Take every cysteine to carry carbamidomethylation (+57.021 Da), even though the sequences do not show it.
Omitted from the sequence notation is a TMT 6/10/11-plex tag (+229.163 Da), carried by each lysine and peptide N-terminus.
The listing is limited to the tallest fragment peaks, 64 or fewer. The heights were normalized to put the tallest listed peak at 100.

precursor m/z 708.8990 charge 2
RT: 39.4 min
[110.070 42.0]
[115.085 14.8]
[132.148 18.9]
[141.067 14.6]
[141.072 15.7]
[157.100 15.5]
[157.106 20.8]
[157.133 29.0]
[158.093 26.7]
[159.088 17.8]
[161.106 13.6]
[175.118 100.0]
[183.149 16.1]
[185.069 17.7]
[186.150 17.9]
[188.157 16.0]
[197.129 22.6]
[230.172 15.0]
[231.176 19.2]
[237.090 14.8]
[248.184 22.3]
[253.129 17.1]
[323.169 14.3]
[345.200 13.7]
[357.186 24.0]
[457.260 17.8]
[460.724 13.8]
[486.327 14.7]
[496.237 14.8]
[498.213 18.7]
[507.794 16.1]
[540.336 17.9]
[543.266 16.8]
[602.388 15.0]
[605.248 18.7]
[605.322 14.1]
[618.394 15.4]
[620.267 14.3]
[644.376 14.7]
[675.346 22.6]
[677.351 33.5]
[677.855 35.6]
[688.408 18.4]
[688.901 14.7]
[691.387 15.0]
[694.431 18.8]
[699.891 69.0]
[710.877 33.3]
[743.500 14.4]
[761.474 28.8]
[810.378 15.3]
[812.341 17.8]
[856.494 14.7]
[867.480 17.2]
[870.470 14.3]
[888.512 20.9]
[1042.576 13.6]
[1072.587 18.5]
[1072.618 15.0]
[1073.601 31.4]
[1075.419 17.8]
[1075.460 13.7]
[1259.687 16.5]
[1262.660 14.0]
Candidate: DPSAVLTEISR (98%)
Chemical formula: C58[13C]4H106N15[15N]O21
Bond coverage: 5 of 10
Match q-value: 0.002
Observed mass: 1415.783 Da
Residues whose order the peaks leave open: P2-S3, A4-L6, T7-E8, I9-S10
Fragment matches:
[110.070 42.0] = ?
[115.085 14.8] = ?
[132.148 18.9] = ?
[141.067 14.6] = ?
[141.072 15.7] = ?
[157.100 15.5] = ?
[157.106 20.8] = y1-H2O
[157.133 29.0] = ?
[158.093 26.7] = y1-NH3
[159.088 17.8] = ?
[161.106 13.6] = ?
[175.118 100.0] = y1
[183.149 16.1] = ?
[185.069 17.7] = ?
[186.150 17.9] = ?
[188.157 16.0] = ?
[197.129 22.6] = ?
[230.172 15.0] = ?
[231.176 19.2] = ?
[237.090 14.8] = ?
[248.184 22.3] = ?
[253.129 17.1] = ?
[323.169 14.3] = ?
[345.200 13.7] = b1
[357.186 24.0] = ?
[457.260 17.8] = int. LTEI
[460.724 13.8] = ?
[486.327 14.7] = ?
[496.237 14.8] = ?
[498.213 18.7] = ?
[507.794 16.1] = ?
[540.336 17.9] = ?
[543.266 16.8] = ?
[602.388 15.0] = ?
[605.248 18.7] = ?
[605.322 14.1] = y5
[618.394 15.4] = ?
[620.267 14.3] = ?
[644.376 14.7] = ?
[675.346 22.6] = ?
[677.351 33.5] = ?
[677.855 35.6] = ?
[688.408 18.4] = ?
[688.901 14.7] = ?
[691.387 15.0] = ?
[694.431 18.8] = ?
[699.891 69.0] = prec-H2O++
[710.877 33.3] = ?
[743.500 14.4] = ?
[761.474 28.8] = ?
[810.378 15.3] = ?
[812.341 17.8] = ?
[856.494 14.7] = ?
[867.480 17.2] = ?
[870.470 14.3] = ?
[888.512 20.9] = y8
[1042.576 13.6] = b8
[1072.587 18.5] = y10
[1072.618 15.0] = ?
[1073.601 31.4] = ?
[1075.419 17.8] = ?
[1075.460 13.7] = ?
[1259.687 16.5] = ?
[1262.660 14.0] = ?

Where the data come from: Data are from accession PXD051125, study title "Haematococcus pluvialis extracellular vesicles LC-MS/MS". Sample conditions: organism: Haematococcus pluvialis; material: extracellular vesicles from culture medium; treatment: high light (350 µmol/m2/s) and sodium acetate (45 mM) stress; extract: exosome protein extraction kit, tryptic peptides; method: TMT labelling, HPLC fractionation, LC-MS/MS. The proteins were cleaved with trypsin.